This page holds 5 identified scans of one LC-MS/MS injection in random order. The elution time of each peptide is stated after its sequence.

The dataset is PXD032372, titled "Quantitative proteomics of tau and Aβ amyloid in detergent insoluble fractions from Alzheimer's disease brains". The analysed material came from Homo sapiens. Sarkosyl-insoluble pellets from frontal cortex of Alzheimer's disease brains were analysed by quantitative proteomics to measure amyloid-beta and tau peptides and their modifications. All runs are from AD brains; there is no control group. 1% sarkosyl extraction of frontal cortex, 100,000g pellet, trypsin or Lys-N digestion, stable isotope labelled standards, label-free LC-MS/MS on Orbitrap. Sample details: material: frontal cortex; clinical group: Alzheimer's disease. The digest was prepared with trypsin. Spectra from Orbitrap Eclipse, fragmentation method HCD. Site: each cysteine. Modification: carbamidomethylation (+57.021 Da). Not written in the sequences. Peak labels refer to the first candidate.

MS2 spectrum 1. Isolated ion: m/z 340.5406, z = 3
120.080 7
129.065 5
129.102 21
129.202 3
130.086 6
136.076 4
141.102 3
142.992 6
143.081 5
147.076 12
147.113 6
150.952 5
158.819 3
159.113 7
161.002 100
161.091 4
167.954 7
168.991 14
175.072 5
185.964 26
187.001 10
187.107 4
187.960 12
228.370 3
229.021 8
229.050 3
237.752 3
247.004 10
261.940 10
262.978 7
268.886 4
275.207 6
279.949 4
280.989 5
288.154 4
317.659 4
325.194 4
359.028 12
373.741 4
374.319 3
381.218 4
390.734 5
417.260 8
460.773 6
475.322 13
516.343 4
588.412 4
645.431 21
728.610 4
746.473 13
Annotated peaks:
m/z 147.113: y1
m/z 275.207: y2
m/z 475.322: y4
m/z 588.412: y5
m/z 645.431: y6
m/z 746.473: y7
m/z 373.741: y7^2+
m/z 417.260: y8^2+
m/z 460.773: y9^2+
m/z 187.107: b2
m/z 129.102: y1-18
m/z 130.086: y1-17
m/z 159.113: a2
Leading candidate: VSSTGLSLKK [99%]
tR = 25.3 min

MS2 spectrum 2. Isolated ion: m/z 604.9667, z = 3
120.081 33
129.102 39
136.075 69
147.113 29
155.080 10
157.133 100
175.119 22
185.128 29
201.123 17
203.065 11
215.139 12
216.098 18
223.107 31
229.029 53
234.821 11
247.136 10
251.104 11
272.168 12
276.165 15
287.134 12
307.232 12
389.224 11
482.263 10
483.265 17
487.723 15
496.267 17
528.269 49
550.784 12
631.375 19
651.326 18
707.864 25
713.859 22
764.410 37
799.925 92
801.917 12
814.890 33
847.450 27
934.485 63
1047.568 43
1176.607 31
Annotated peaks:
m/z 147.113: y1
m/z 631.375: y5
m/z 847.450: y7
m/z 934.485: y8
m/z 1047.568: y9
m/z 1176.607: y10
m/z 713.859: y12^2+
m/z 814.890: y14^2+
m/z 185.128: b2
m/z 129.102: y1-18
m/z 157.133: a2
m/z 201.123: int. LS
m/z 203.065: int. SD
m/z 223.107: int. SY-28
m/z 251.104: int. SY
m/z 136.075: immonium Y
Leading candidate: ALSDSYELSTDLQDKK [99%]
tR = 55.9 min

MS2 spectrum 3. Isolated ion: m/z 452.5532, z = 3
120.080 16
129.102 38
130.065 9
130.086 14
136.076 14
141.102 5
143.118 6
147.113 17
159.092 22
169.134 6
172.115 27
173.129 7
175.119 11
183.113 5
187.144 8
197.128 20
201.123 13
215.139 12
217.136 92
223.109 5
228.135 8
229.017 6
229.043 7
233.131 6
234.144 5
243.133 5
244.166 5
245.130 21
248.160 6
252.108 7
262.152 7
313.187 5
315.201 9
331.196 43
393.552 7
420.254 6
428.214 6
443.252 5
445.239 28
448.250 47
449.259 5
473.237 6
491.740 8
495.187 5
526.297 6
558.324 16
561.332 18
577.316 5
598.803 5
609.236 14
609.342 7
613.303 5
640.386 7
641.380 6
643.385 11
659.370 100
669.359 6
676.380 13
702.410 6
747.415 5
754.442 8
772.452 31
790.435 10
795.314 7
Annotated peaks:
m/z 175.119: y1
m/z 262.152: y2
m/z 448.250: y4
m/z 561.332: y5
m/z 747.415: y6
m/z 252.108: b2
m/z 495.187: b4
m/z 609.236: b5
m/z 795.314: b6
m/z 159.092: immonium W
Leading candidate: NHNENWLSVSR [99%]
Further peaks fit a co-eluting peptide: MLTINPSK (2+), giving y1 147.113, y2 234.144, b2 245.130, y3 331.196, y4 445.239, y5 558.324, y6 659.370, y7 772.452
tR = 42.2 min

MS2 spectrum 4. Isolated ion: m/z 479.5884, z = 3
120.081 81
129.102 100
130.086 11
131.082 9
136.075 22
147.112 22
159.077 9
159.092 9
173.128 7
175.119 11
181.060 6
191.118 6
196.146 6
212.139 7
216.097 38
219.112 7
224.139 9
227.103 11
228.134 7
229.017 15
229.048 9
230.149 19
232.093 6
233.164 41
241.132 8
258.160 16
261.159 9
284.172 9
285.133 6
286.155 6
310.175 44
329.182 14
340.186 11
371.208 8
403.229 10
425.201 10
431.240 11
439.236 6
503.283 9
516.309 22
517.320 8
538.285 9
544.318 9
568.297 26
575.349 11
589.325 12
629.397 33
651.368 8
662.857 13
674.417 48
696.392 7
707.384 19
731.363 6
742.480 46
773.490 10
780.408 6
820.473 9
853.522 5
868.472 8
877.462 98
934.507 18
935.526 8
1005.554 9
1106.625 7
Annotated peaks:
m/z 147.112: y1
m/z 284.172: y2
m/z 431.240: y3
m/z 544.318: y4
m/z 707.384: y5
m/z 820.473: y6
m/z 934.507: y7
m/z 159.077: b2
m/z 129.102: y1-18
m/z 130.086: y1-17
m/z 131.082: a2
m/z 232.093: int. SSG
m/z 120.081: immonium F
m/z 136.075: immonium Y
Leading candidate: ASSGSINIYLFHK [99%]
Further peaks fit a co-eluting peptide: SQLLILDR (2+), giving y1 175.119, b2 216.097, b3 329.182, y3 403.229, y4 516.309, y5 629.397, y6 742.480
tR = 66.0 min

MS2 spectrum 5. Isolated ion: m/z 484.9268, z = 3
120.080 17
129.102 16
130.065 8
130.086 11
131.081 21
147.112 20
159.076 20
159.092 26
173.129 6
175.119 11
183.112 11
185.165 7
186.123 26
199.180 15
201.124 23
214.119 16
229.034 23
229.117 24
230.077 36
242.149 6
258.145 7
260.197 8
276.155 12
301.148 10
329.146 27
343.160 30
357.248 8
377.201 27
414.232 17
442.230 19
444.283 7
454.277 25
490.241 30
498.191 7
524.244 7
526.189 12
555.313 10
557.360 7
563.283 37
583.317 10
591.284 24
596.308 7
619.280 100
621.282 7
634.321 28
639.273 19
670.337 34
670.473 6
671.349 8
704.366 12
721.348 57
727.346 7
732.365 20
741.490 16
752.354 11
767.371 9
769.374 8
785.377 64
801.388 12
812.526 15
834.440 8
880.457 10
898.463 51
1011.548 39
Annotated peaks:
m/z 147.112: y1
m/z 260.197: y2
m/z 454.277: y4
m/z 583.317: y5
m/z 785.377: y7
m/z 898.463: y8
m/z 1011.548: y9
m/z 670.337: y12^2+
m/z 229.117: b2
m/z 343.160: b3
m/z 442.230: b4
m/z 555.313: b5
m/z 129.102: y1-18
m/z 130.086: y1-17
m/z 767.371: y7-18
m/z 880.457: y8-18
m/z 201.124: a2
m/z 329.146: int. DNV
Leading candidate: LDNVLLDSEGHIK [99%]
Further peaks fit a co-eluting peptide: SAAALLSPIK (2+), giving b2 159.076, b4 301.148, y3 357.248, b5 414.232, y4 444.283, y7 741.490, y8 812.526
tR = 60.1 min